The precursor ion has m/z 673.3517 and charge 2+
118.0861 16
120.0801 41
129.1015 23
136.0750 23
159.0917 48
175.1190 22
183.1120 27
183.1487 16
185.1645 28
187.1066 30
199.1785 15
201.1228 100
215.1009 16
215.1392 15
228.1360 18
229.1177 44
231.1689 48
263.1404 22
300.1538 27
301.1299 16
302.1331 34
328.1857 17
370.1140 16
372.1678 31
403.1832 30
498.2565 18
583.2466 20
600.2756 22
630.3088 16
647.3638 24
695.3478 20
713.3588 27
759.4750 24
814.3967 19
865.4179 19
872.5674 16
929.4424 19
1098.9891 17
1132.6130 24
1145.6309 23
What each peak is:
* 118.0861 = y(1)
* 231.1689 = y(2)
* 229.1177 = b(2)
* 300.1538 = b(3)
* 600.2756 = b(5)
* 713.3588 = b(6)
* 328.1857 = y(3)-18
* 583.2466 = b(5)-17
* 695.3478 = b(6)-18
* 201.1228 = a(2)
* 302.1331 = internal-SVD
* 372.1678 = internal-AWN
* 403.1832 = internal-TSVD
* 159.0917 = imm(W)
Proposed peptide: EVAWNLTSVDLV 99%
Mods: none | Calculated monoisotopic mass: 1344.6925 Da | Explained intensity: 47% | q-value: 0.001 | Organism: Homo sapiens | Observed mass: 1344.689 Da | Order taken from the database: E1-V2, W4-N5, T7-D10

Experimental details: Source species: Homo sapiens. Recorded for this sample: material: retinal pigment epithelium, organelle-enriched fraction; clinical group: early AMD (Minnesota Grading System stage 2). enzyme=trypsin. Spectrometer: Orbitrap Fusion Lumos.